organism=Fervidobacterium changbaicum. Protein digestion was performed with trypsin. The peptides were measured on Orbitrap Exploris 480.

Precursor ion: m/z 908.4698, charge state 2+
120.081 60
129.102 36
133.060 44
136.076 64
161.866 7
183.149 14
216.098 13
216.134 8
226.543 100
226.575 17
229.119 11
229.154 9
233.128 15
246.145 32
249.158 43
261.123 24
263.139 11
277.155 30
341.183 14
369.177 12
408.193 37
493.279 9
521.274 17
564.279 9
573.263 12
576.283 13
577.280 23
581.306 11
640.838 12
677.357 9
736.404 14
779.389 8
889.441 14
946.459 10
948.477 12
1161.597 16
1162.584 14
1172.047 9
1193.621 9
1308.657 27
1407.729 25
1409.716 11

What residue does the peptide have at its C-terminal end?
It is asparagine (N).

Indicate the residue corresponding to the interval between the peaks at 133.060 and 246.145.
The distance between the peaks is 113.085, which fits the residue mass of leucine or isoleucine (L/I), 113.084.

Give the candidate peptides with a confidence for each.
* SKPYFLPDGVGFVYLN [0.99]

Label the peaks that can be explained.
133.060 y1
246.145 y2
1193.621 y11
216.134 b2
736.404 b6
948.477 b8
1161.597 b11
581.306 b11^2
1308.657 b12
1407.729 b13
229.119 y2-NH3
369.177 internal PDGV
408.193 internal PYF
521.274 internal PYFL
573.263 internal PDGVGF
120.081 Imm-F
136.076 Imm-Y

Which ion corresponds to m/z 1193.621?
The ion at m/z 1193.621 is y11, corresponding to the last 11 residues (LPDGVGFVYLN), charge 1+.

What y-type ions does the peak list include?
y1, y2 and y11.

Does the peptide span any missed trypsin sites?
Count: 0.

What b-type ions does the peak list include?
b2, b6, b8, b11, b12 and b13.